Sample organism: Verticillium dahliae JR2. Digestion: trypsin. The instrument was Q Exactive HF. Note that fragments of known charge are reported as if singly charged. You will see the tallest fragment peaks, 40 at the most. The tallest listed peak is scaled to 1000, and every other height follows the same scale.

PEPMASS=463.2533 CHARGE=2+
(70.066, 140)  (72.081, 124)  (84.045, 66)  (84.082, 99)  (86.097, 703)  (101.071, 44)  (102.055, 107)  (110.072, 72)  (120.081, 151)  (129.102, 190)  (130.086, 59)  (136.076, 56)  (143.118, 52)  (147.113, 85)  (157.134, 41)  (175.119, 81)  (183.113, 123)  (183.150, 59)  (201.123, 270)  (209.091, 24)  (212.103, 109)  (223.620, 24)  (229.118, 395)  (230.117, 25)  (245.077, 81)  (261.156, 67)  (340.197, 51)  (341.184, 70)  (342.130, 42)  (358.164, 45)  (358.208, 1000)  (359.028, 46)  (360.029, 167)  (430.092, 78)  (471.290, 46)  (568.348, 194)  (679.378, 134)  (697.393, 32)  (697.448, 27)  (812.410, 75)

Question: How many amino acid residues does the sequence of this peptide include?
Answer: 8 residues in total.

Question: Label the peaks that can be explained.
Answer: {"147.113": "y_1 +K", "261.156": "y_2 +N", "358.208": "y_3 +P", "471.290": "y_4 +I", "568.348": "y_5 +P", "697.393": "y_6 +E", "812.410": "y_7 +D", "229.118": "b_2 +LD", "358.164": "b_3 +E", "129.102": "y_1-18", "130.086": "y_1-17", "341.184": "y_3-17", "679.378": "y_6-18", "340.197": "y_6-18^2", "201.123": "a_2", "212.103": "internal PN", "245.077": "internal DE", "342.130": "internal DEP", "70.066": "immonium P", "84.045": "immonium E-18", "84.082": "immonium K-17", "86.097": "immonium L/I", "102.055": "immonium E"}

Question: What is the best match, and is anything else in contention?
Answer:
1. LDEPIPNK, 0.99

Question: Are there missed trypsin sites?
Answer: Missed sites: 0.

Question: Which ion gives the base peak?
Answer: m/z 358.208 is identified as y_3, representing the last 3 residues (PNK), charge 1+.

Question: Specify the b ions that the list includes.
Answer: b2 and b3.

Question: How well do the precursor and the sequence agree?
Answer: m/z calculated: 463.2531. Resulting error: +0.4 ppm.